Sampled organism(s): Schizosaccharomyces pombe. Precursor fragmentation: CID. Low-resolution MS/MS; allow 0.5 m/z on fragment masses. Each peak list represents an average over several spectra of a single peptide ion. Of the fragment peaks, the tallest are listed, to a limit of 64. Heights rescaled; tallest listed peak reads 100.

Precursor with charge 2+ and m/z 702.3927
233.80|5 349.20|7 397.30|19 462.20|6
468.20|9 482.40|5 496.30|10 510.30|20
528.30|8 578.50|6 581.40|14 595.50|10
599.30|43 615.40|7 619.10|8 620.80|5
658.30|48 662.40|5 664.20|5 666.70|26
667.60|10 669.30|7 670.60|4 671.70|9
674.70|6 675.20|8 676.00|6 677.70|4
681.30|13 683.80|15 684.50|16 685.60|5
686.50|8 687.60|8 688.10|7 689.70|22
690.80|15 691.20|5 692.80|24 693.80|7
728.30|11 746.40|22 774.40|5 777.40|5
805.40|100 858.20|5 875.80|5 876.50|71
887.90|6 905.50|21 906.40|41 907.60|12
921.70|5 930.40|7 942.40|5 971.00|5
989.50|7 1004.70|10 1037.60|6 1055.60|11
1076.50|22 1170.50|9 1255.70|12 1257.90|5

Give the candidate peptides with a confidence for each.
DVISLAFPVLDSK (confidence 99%)

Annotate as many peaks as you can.
805.40 = y7, 876.50 = y8, 658.30 = y6, 599.30 = b6, 1076.50 = y10, 746.40 = b7, 510.30 = b5-H2O, 397.30 = b4-H2O, 728.30 = b7-H2O, 1055.60 = b10, 595.50 = y11²⁺, 1170.50 = b11, 528.30 = b5, 989.50 = y9, 349.20 = y3, 1037.60 = b10-H2O, 462.20 = y4, 942.40 = b9

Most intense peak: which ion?
mz=805.40; ion=y7; description=the last 7 residues (FPVLDSK), charge 1+

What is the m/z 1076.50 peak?
At m/z 1076.50: y10, corresponding to the last 10 residues (SLAFPVLDSK), charge 1+.

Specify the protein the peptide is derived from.
Protein transport protein sec39 (sec39, O14266), residues 185 to 197.